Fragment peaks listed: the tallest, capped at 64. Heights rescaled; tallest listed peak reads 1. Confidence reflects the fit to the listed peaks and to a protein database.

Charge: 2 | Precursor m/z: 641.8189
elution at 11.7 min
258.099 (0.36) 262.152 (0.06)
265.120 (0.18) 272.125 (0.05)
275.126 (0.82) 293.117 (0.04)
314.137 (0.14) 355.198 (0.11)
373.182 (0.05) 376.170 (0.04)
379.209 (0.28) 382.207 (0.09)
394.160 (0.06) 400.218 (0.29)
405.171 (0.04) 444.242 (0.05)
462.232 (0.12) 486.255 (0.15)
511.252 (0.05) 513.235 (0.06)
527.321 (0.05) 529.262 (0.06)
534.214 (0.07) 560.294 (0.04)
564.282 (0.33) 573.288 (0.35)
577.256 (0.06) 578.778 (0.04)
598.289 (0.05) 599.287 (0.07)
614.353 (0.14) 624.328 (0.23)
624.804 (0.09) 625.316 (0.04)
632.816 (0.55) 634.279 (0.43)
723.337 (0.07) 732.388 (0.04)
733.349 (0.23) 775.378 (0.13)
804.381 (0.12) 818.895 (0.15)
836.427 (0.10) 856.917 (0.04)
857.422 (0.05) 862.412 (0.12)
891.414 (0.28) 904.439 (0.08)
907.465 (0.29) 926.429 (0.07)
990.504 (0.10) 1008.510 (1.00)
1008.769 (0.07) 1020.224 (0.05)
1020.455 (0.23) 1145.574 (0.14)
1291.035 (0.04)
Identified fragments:
| m/z | ion |
|---|---|
| 379.209 | y3 +GFR |
| 723.337 | y6 +QTD |
| 836.427 | y7 +I |
| 907.465 | y8 +A |
| 1008.510 | y9 +T |
| 1145.574 | y10 +H |
| 573.288 | y10 2+ |
| 275.126 | b2 +HH |
| 376.170 | b3 +T |
| 560.294 | b5 +AI |
| 990.504 | y9-H2O |
| 564.282 | y10-H2O 2+ |
| 632.816 | p-H2O 2+ |
Best match: HHTAIQTDGFR (prob. 99%)
Mods: none; Elemental formula: C55H83N19O17; Precursor error: +1.4 ppm; Share of listed intensity explained: 46%; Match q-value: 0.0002; Source protein: Cold-shock protein CspA (cspA, Q1DBV4); Neutral mass: 1281.623 Da

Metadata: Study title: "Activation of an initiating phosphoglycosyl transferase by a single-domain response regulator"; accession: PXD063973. The sample derives from Myxococcus xanthus DK 1622. The sample: strain: DK1622 background; material: cells. Protease used: trypsin. Recorded with HCD fragmentation (instrument: Orbitrap Exploris 480).